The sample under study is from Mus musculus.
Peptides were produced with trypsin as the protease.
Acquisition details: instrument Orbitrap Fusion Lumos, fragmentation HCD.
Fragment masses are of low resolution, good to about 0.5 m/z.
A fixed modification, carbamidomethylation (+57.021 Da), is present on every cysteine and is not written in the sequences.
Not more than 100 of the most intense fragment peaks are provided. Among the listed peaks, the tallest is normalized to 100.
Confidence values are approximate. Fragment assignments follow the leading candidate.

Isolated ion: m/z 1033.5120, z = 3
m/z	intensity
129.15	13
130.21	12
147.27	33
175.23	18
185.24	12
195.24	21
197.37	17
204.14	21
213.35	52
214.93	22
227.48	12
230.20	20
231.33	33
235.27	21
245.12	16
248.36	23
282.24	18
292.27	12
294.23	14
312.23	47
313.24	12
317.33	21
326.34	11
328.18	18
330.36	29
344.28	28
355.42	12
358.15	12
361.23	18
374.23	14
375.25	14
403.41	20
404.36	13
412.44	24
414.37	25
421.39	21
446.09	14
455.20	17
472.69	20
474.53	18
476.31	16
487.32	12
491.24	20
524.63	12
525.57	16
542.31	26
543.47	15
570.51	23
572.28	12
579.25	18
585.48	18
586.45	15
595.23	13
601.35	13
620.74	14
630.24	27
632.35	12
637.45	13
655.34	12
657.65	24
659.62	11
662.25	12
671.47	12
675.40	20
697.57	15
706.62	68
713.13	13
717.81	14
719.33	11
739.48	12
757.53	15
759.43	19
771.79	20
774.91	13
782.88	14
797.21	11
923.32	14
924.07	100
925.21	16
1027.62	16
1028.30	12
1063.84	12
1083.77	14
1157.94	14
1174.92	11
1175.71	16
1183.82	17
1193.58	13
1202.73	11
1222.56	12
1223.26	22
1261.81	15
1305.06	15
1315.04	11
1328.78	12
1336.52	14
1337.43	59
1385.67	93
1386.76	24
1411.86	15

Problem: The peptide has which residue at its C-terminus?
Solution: Residue: lysine (K).

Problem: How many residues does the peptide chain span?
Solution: The peptide is 29 residues long.

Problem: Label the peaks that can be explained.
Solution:
mz,ion
147.27,y1
231.33,b2
248.36,y2
312.23,b3-H2O
330.36,b3
476.31,y4
637.45,b6-H2O or b12++
706.62,y13++
924.07,y26+++
1202.73,b11
1385.67,y26++
1411.86,y13

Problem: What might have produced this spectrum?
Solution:
1. ETVPPMEDSDTALLSTPHLTSSAIEDLTK - near certain

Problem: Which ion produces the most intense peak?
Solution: The identity of the m/z 924.07 peak is y26+++: the last 26 residues (PPMEDSDTALLSTPHLTSSAIEDLTK), charge 3+.

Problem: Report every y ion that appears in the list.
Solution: y1, y2, y4, y13 and y26.

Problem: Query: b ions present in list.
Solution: b2, b3 and b11.